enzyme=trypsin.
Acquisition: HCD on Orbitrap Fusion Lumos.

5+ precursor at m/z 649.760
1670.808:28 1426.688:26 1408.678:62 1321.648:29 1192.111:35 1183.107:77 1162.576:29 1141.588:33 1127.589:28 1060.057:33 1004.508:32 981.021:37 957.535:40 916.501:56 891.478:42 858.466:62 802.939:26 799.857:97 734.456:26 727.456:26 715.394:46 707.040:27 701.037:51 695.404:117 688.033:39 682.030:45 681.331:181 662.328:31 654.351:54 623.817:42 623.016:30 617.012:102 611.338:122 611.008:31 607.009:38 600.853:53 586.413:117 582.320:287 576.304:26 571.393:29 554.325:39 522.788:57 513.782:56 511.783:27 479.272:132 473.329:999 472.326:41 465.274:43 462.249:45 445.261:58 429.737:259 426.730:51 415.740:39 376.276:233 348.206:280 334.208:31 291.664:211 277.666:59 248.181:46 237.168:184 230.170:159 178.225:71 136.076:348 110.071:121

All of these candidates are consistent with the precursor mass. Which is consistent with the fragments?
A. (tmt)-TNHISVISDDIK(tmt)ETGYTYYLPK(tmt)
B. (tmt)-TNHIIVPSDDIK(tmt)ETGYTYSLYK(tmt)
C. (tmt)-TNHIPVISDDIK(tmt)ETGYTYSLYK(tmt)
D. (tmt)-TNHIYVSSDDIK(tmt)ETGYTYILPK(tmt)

Chosen: D ((tmt)-TNHIYVSSDDIK(tmt)ETGYTYILPK(tmt)). Totals of matched b and y ions: 9 for A, 6 for B, 6 for C and 25 for D.

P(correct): 0.99
Peak annotations:
y1: 376.276
y2: 473.329
y2++: 237.168
y3: 586.413
b2: 445.261
b3: 582.320
b3++: 291.664
b4: 695.404
b4++: 348.206
b5: 858.466
b5++: 429.737
b6: 957.535
b6++: 479.272
b7++: 522.788
b9++: 623.817
b10++: 681.331
b12++: 916.501
b12+++: 611.338
b13++: 981.021
b13+++: 654.351
b14+++: 688.033
b15++: 1060.057
b15+++: 707.040
b16++: 1141.588
b17++: 1192.111
b7-H2O++: 513.782
b17-H2O++: 1183.107
a3: 554.325
imm(H): 110.071
imm(Y): 136.076
tag ion: 230.170